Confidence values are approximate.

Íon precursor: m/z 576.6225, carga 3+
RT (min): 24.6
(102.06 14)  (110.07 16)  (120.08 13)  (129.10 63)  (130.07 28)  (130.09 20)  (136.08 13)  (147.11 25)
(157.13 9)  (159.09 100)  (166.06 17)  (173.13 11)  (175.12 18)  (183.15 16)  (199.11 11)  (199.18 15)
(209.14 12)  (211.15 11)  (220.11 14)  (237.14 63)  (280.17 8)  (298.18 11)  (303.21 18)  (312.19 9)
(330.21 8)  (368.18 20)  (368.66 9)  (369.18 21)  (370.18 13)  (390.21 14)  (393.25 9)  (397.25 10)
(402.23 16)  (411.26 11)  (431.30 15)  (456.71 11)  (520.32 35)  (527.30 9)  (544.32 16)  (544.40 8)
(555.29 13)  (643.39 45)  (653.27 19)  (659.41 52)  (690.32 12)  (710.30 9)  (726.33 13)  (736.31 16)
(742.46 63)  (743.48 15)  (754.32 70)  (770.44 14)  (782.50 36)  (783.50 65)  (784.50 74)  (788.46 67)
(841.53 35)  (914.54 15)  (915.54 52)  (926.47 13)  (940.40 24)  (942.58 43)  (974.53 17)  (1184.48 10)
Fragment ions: 147.11 (y1 +K); 303.21 (y3 +GV); 431.30 (y4 +K); 659.41 (y6 +DL); 330.21 (y6^2+); 788.46 (y7 +E); 653.27 (b5); 754.32 (b6 +T); 940.40 (b7 +W); 1184.48 (b9 +ED); 129.10 (y1-18); 130.09 (y1-17); 770.44 (y7-18); 690.32 (b6-64); 736.31 (b6-18); 368.66 (b6-18^2+); 726.33 (a6); 555.29 (parent-64^3+); 102.06 (imm. E); 120.08 (imm. F); 159.09 (imm. W)
Possible identities:
  M[Oxidation]DRFSTWEDLKGVK	99%
PTMs: oxidation on M1
Elemental formula: C76H118N20O24S
Precursor mass error: +6.3 ppm
Matched intensity: 38%
Probably mixed in: LPTVVVIQQR (2+, m/z 576.86): 175.12 (y1); 211.15 (b2); 312.19 (b3); 411.26 (b4); 544.32 (y4); 643.39 (y5); 742.46 (y6); 841.53 (y7); 942.58 (y8)

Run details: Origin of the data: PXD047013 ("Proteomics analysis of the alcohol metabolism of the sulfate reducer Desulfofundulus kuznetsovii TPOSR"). This one is from Desulfofundulus sp. TPOSR. Experimental condition: strain: TPOSR (DSM 110707); genome: GCF_011393055.1; material: cells; treatment: lactate (20 mM) as electron donor; time: mid-exponential phase. The sample was digested using trypsin. Acquired on Orbitrap Exploris 480 with HCD.